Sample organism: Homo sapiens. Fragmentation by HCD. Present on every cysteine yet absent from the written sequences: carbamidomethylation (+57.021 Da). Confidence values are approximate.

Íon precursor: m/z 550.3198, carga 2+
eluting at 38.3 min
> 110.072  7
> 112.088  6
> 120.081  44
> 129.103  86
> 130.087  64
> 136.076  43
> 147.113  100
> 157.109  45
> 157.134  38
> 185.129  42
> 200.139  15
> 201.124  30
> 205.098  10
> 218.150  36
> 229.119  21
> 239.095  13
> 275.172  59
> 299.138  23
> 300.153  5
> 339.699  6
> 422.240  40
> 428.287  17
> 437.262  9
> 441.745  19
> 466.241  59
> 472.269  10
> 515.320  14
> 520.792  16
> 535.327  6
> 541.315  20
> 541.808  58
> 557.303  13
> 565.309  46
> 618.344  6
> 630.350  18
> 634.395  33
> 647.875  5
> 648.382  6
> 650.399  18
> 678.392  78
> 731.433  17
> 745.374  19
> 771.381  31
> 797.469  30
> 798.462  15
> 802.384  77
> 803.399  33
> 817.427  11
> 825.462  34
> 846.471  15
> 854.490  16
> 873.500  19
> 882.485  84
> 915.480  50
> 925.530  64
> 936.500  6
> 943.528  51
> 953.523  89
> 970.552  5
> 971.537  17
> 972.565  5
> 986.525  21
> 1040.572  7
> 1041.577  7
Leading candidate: RPPDVLFGAK
Conf.: 0.99
Chemical formula: C51H82N14O13
Calculated monoisotopic mass: 1098.6186 Da
Mass error: +5.9 ppm
Share of listed intensity explained: 65%
Cleavages seen: 8 of 9
Protein match: Cyclin-dependent kinase 5 (CDK5, Q00535)
Position in protein: 168-177
Species: Homo sapiens
Measured neutral mass: 1098.625 Da
Order taken from the database: P3-D4
Peaks accounted for:
147.113 y1
953.523 b9
129.103 y1-H2O
882.485 b8
678.392 b6
130.087 y1-NH3
925.530 a9
466.241 b4
275.172 y3
541.808 precursor-NH3^2+
943.528 y9
565.309 b5
120.081 immonium F
422.240 y4
218.150 y2
825.462 b7
634.395 y6
797.469 a7
201.124 y2-NH3
541.315 precursor-H2O^2+
441.745 b8^2+
650.399 a6
854.490 a8
200.139 y2-H2O
846.471 y8
472.269 y9^2+
205.098 internal FG
535.327 y5
339.699 b6^2+
936.500 b9-NH3
112.088 immonium R-NH3